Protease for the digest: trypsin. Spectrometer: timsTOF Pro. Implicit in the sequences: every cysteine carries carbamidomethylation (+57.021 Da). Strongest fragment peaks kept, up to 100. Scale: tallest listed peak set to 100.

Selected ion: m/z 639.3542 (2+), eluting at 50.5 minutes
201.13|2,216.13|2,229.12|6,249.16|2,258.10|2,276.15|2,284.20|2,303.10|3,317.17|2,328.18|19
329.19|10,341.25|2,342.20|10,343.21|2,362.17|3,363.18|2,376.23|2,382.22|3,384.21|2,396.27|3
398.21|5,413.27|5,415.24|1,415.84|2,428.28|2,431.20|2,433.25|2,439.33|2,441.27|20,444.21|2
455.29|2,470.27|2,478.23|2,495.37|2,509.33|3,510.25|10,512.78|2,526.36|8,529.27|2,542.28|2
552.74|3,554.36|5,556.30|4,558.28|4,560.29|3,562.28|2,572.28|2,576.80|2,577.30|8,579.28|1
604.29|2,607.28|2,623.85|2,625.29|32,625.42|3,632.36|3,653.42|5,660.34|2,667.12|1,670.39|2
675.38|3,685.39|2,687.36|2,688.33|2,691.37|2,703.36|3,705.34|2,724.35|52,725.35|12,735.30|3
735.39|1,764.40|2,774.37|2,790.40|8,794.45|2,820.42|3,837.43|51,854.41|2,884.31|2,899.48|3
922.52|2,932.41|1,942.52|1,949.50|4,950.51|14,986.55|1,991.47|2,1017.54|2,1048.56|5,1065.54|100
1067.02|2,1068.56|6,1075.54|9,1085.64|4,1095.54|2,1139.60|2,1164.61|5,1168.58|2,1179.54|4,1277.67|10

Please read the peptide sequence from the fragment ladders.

Since the precursor at m/z 639.3542 has charge 2+, its neutral mass is 1276.694 Da.

We read the y series from the C-terminus, starting from water plus a proton (19.018):
y2 276.15: +257.13 = a gap, perhaps A + W, or E + K, or R + T
y4 510.25: +234.10 = a gap, perhaps A + Y, or F + S, or H + P
y5 625.29: +115.04 = D
y6 724.35: +99.06 = V
y7 837.43: +113.08 = L/I
y8 950.51: +113.08 = L/I
y9 1065.54: +115.03 = D
y10 1164.61: +99.07 = V
Mass difference, last y ion to MH+: 113.09 = L/I

b series, read from the N-terminus, starting from a proton (1.007):
b? 328.18: +327.17 = a stretch of undetermined residues
b? 441.27: +113.09 = L/I
b? 554.36: +113.09 = L/I
b? 653.42: +99.06 = V

From these steps alone: LVDLLVD<gap 234.10><gap 257.13>. L is written for L/I.

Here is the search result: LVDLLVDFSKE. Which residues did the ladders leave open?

234.10 = FS (calculated 234.100)
257.13 = KE (calculated 257.138)
Whole peptide: calculated 1276.691 Da, measured 1276.694.

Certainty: very strong
Fragment matches: {"1065.54": "y9", "724.35": "y6", "837.43": "y7", "625.29": "y5", "441.27": "b4", "328.18": "b3", "950.51": "y8", "510.25": "y4", "229.12": "int. DL", "554.36": "b5", "653.42": "b6", "1164.61": "y10", "625.42": "a6", "362.17": "int. VDF", "820.42": "y7-17", "607.28": "y5-18", "276.15": "y2", "216.13": "int. SK", "478.23": "int. DFSK"}